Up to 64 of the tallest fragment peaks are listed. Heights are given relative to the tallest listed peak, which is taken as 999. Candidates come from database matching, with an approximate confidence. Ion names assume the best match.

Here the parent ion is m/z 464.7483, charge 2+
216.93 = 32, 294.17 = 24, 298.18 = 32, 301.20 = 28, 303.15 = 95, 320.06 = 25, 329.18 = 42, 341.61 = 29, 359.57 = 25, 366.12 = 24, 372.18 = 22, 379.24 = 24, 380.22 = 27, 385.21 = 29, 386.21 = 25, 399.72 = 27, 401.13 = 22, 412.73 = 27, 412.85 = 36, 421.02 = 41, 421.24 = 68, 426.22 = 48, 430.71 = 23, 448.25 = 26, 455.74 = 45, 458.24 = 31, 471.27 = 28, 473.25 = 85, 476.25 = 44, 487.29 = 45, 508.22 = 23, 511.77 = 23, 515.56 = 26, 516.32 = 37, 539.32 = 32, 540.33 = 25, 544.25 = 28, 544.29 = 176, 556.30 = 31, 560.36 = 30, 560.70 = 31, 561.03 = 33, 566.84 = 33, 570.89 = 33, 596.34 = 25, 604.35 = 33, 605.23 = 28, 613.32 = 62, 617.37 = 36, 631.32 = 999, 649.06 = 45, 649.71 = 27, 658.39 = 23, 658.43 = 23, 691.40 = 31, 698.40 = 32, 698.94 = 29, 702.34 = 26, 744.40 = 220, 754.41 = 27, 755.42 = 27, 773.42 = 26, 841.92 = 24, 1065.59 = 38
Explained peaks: y6 = 631.32, y7 = 744.40, y5 = 544.29, y2 = 303.15, y4 = 473.25, y8²⁺ = 421.24, y6-H2O = 613.32, p-H2O²⁺ = 455.74, internal-ISAG = 329.18, internal-PISAGL = 539.32, b4 = 385.21, b8 = 773.42
Sequence: SPISAGLFH (prob. 99%)
Mods: none
Formula: C43H65N11O12
Error: +0.7 ppm
Share of listed intensity explained: 55%
Bond coverage: 7 of 8

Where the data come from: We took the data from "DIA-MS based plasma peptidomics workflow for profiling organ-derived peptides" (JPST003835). Origin (species): Mus musculus. Sample details: material: liver; extract: endogenous peptide extract. Digestion enzyme: none used. For these measurements the instrument was timsTOF HT.